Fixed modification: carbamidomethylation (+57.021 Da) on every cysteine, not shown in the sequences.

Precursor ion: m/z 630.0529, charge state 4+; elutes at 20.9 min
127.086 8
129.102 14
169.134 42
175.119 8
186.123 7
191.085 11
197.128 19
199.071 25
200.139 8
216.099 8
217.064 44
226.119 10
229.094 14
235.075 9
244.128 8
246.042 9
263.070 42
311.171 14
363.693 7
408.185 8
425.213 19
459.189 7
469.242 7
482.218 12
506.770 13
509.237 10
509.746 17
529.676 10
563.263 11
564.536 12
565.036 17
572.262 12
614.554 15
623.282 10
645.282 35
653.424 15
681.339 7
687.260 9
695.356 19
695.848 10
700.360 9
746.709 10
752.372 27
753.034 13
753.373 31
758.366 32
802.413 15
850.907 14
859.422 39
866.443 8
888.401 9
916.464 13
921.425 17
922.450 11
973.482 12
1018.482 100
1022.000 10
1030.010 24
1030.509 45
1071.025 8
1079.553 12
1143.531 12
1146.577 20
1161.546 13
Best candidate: M[Oxidation]DPVNNINVDKDKPYLYCFR
Confidence: 0.99
Modifications: oxidation on M1 | Formula: C111H169N29O34S2 | Monoisotopic mass: 2516.1828 Da | Precursor error: -0.1 ppm | Protein: Lipopolysaccharide-responsive and beige-like anchor protein (Lrba, Q9ESE1) | Species: Mus musculus | Stretches of unproven order: M1-D2, N5-I7, N8-D10, K11-D12, C18-F19
Marked peaks: 169.134 (internal-PV-CO), 175.119 (y1), 197.128 (internal-PV), 199.071 (b2-CH4SO), 229.094 (internal-NN), 235.075 (a2), 244.128 (internal-DK), 263.070 (b2), 311.171 (internal-PVN), 425.213 (internal-PVNN), 459.189 (b4), 482.218 (y3), 509.237 (b5-CH4SO), 509.746 (y7++), 564.536 (y18++++), 623.282 (b6-CH4SO), 645.282 (y4), 695.356 (y10++), 752.372 (y18+++), 758.366 (y5), 850.907 (y13-NH3++), 859.422 (y13++), 921.425 (y6), 1018.482 (y7), 1030.010 (y16++), 1030.509 (y16++ M+1), 1071.025 (y17-NH3++), 1079.553 (y17++), 1146.577 (y8)

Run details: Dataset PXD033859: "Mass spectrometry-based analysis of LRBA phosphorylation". Organism(s): Mus musculus. Myc-tagged LRBA was overexpressed with the vasopressin V2 receptor in HEK293T cells and treated with the V2R agonist dDAVP or vehicle. LRBA was pulled down, gel-separated and digested with different proteases to map phosphorylation sites. Experimental condition: strain: HEK293T; extract: trypsin digest. Digestion of the proteins employed trypsin. The mass spectrometer was Orbitrap Fusion Lumos.